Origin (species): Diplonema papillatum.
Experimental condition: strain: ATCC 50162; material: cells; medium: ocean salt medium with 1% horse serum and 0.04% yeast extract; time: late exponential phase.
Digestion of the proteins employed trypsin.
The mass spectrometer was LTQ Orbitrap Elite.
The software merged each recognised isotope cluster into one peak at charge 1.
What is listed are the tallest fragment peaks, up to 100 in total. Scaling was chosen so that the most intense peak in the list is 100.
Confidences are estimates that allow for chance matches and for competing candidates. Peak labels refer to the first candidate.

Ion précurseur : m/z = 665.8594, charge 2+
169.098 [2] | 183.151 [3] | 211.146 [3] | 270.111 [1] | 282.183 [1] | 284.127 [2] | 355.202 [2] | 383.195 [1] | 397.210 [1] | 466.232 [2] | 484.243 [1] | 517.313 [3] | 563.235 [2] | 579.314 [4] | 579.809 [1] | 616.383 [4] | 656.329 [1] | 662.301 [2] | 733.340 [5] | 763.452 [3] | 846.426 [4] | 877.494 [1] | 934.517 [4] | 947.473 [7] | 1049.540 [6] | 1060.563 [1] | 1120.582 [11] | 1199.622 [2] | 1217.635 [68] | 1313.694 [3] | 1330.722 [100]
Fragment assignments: 169.098 int(PA), 183.151 a2, 211.146 b2, 282.183 b3, 284.127 int(PAD), 397.210 b4, 517.313 y5, 616.383 y6, 763.452 y7, 877.494 y8, 934.517 y9, 1049.540 y10, 1120.582 y11, 1199.622 y12-H2O, 1217.635 y12, 1330.722 p
Suggested sequence: IPADGNFVSAIAR
Conf.: 99%
Mods: none | Theoretical neutral mass: 1329.7041 Da | Matched intensity: 85% | Cleavages seen: 8 of 12 | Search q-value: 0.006